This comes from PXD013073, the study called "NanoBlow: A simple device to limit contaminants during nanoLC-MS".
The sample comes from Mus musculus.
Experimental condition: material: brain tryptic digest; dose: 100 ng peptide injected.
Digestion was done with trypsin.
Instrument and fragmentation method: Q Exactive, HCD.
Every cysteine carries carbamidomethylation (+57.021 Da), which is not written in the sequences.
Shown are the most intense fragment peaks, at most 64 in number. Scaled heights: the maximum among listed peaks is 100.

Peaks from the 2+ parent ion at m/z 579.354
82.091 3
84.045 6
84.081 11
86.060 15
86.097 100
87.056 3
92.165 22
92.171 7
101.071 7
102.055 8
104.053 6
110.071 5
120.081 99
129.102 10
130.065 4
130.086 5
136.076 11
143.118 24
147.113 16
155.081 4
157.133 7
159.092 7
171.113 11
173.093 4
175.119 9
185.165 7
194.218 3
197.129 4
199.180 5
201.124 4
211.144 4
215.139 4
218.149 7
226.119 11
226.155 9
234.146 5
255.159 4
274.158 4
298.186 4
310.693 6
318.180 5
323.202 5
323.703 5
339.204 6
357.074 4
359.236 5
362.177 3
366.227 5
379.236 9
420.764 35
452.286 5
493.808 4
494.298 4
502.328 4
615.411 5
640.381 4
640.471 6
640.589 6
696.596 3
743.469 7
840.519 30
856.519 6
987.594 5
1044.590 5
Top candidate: LGFPQILLEK
Estimated confidence: firm, 99%
Elemental formula: C56H92N12O14
Calculated mass: 1156.6856 Da
Intensity explained: 63%
Source protein: Rho GTPase-activating protein 39 (Arhgap39, P59281)
Species: Mus musculus
Order not shown by the fragments: L1-G2, L7-E9
Identified fragments:
147.11  y1
502.33  y4
615.41  y5
743.47  y6
840.52  y7
420.76  y7^2+
987.59  y8
494.30  y8^2+
171.11  b2
318.18  b3
129.10  y1-18
130.09  y1-17
143.12  a2
226.12  int PQ
339.20  int PQI
452.29  int PQIL
84.05  imm(E-18)
84.08  imm(K-17)
86.10  imm(L/I)
101.07  imm(Q)
102.06  imm(E)
120.08  imm(F)